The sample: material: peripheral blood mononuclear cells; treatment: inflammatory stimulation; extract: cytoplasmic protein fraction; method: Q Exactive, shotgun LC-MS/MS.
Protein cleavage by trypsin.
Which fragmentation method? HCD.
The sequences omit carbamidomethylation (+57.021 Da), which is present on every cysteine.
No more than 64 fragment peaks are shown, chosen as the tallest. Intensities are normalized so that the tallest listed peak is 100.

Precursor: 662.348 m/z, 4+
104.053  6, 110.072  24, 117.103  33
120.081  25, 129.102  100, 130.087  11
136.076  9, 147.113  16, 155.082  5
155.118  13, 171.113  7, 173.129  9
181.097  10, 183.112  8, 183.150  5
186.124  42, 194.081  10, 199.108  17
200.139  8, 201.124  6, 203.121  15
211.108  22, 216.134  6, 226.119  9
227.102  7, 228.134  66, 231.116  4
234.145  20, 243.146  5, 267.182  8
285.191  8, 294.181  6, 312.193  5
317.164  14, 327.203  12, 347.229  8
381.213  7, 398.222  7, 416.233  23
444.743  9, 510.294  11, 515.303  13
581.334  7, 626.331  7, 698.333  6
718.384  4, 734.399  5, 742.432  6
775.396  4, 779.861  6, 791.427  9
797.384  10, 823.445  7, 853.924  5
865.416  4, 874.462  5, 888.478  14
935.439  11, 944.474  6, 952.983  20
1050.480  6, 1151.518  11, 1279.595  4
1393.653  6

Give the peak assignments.
104.053  imm M
110.072  imm H
129.102  y1-H2O
130.087  y1-NH3
136.076  imm Y
147.113  y1
200.139  a2
211.108  b2-NH3
216.134  y2-H2O
228.134  b2
234.145  y2
285.191  internal-GKV
294.181  internal-PTI-H2O
312.193  internal-PTI
317.164  internal-MGK
327.203  b3
347.229  y3
416.233  internal-VMGK
510.294  y4
581.334  y5
626.331  b6-NH3
718.384  y6
742.432  b7
797.384  y14^2
853.924  y15^2
935.439  y8
944.474  y17-NH3^2
952.983  y17^2
1050.480  y9
1151.518  y10
1279.595  y11
1393.653  y12

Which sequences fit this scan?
{"VQVMGKVPTISINKTDGCHAYLSK": "99%"}